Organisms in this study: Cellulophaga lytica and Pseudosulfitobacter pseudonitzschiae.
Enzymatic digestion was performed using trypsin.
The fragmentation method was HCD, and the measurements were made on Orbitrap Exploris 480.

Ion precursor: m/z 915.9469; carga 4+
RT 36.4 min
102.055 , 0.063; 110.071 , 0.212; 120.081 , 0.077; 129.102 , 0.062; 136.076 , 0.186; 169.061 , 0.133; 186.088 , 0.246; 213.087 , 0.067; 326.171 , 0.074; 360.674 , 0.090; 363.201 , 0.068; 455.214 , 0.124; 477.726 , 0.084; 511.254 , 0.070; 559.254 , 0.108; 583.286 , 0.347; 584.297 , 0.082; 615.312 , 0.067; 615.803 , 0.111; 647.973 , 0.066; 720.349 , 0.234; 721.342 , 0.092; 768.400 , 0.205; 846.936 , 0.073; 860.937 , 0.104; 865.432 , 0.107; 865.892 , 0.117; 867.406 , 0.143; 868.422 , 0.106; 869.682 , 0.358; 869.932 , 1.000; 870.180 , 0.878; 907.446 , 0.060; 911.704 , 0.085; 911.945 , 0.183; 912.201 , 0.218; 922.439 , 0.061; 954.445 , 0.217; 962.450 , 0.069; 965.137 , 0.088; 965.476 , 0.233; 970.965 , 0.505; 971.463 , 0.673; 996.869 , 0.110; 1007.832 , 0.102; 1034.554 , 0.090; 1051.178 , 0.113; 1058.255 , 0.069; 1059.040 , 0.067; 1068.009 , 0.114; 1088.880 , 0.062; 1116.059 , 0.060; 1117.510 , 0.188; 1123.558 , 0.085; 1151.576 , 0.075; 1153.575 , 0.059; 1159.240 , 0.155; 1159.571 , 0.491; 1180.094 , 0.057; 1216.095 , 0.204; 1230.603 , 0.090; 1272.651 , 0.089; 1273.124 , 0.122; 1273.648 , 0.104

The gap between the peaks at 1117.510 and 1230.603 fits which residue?
The observed gap, 113.093, agrees with the residue mass of leucine or isoleucine (L/I), 113.084.

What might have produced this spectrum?
GQPDLEKGDLFVNLGHPLGENAELYSFHGYSTR 0.99

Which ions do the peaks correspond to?
102.055  imm E
110.071  imm H
120.081  imm F
136.076  imm Y
169.061  b2-NH3
186.088  b2
213.087  internal PD
326.171  internal PDL
360.674  y6^2+
363.201  y3
455.214  internal PDLE
477.726  y8^2+
511.254  b5
559.254  y9^2+
583.286  y5
615.803  y10^2+
720.349  y6
768.400  b7
860.937  b16^2+
865.892  y15^2+
867.406  y7
869.682  y31^4+
869.932  y31^4+ isotope
870.180  y31^4+ 2nd isotope
911.704  parent-NH3^4+
922.439  y16^2+
954.445  y8
962.450  y17-NH3^2+
965.137  y26^3+
965.476  y26^3+ isotope
970.965  y17^2+
971.463  y17^2+ isotope
1007.832  y27^3+
1059.040  b20^2+
1068.009  y19^2+
1116.059  b21^2+
1117.510  y9
1151.576  b22^2+
1159.240  y31^3+
1159.571  y31^3+ isotope
1216.095  b23^2+
1230.603  y10
1272.651  b24^2+